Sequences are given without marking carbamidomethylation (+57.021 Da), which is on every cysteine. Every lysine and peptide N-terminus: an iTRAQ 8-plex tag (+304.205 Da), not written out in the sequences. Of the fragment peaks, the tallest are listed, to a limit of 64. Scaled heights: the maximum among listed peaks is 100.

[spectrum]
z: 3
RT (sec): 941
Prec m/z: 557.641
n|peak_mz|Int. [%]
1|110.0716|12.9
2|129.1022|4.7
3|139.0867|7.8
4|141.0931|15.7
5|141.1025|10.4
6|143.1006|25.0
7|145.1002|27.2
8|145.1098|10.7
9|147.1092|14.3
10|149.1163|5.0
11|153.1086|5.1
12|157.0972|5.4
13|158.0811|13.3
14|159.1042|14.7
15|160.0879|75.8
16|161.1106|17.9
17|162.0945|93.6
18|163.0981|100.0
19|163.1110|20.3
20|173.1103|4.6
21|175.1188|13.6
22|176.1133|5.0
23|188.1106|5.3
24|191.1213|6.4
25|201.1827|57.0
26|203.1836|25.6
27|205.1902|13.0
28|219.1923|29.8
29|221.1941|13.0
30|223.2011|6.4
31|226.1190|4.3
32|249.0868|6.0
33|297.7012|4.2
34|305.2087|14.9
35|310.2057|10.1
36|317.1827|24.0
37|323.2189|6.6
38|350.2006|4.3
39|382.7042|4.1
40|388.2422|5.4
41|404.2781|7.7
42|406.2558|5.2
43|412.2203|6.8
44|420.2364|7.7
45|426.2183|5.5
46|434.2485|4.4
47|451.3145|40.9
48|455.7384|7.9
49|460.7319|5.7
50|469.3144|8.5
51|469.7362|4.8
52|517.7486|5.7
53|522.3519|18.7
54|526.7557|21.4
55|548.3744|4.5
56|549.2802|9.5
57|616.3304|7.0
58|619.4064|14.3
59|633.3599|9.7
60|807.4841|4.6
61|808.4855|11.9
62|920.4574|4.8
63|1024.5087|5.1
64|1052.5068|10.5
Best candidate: RGDMSSNPAK
Match confidence: 99%
Mods: only the fixed ones
Chemical formula: C55[13C]14H119N21[15N]2O22S
Share of listed intensity explained: 21%
Bond coverage: 7 of 9
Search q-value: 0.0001
Protein: Tenascin (TNC, P24821)
Protein's organism: Homo sapiens
Precursor neutral mass: 1669.901 Da
Order not fixed by the main ion series: R1-D3
What each peak is: 305.2087 whole tag | 310.2057 y3^2 | 317.1827 b3^2 | 382.7042 b4^2 | 426.2183 b5^2 | 451.3145 y1 | 460.7319 b6-H2O^2 | 469.7362 b6^2 | 517.7486 b7-H2O^2 | 522.3519 y2 | 526.7557 b7^2 | 616.3304 b3-NH3 | 619.4064 y3 | 633.3599 b3 | 920.4574 b6-H2O | 1024.5087 a7 | 1052.5068 b7

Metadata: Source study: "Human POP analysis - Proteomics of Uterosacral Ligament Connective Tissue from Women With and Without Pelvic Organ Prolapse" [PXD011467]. Sample origin: Homo sapiens. Experimental condition: material: uterosacral ligament connective tissue. Proteolysis was carried out with trypsin. Measured on Q Exactive.